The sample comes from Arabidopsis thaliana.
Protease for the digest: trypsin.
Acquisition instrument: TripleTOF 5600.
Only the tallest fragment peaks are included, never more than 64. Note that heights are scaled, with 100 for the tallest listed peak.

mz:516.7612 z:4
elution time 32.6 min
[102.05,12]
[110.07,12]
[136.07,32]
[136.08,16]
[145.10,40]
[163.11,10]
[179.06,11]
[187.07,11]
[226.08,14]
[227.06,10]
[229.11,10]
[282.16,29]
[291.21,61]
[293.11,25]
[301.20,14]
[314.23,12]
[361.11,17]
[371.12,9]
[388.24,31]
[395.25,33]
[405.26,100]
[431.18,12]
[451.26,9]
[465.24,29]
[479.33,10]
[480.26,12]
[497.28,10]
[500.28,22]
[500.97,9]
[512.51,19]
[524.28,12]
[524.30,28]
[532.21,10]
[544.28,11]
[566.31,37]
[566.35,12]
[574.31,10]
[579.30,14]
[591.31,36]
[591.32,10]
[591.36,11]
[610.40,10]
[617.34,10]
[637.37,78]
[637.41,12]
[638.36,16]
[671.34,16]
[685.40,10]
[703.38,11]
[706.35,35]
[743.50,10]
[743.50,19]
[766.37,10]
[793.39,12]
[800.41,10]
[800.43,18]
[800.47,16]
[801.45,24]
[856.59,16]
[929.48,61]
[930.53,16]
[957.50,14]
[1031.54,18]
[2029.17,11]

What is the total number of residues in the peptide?
The peptide is 15 residues long.

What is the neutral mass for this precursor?
The calculation (m/z − 1.00728) × 4 returns 2063.016 Da.

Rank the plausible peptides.
(itraq4)-HLELYEVENSDGENK(itraq4) [almost certain, 99%]

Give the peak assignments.
imm(H) = 110.07, y1 = 291.21, b2 = 395.25, y2 = 405.26, b6++ = 465.24, precursor-NH3++++ = 512.51, b3 = 524.30, b8++ = 579.30, y4 = 591.32, b4 = 637.37, y5 = 706.35, y6 = 793.39, b5 = 800.43, b6 = 929.48

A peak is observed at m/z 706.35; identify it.
Peak m/z 706.35 -> y5: the last 5 residues (DGENK), charge 1+.

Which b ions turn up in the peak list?
b2, b3, b4, b5, b6 and b8.

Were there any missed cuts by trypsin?
No.

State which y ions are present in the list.
y1, y2, y4, y5 and y6.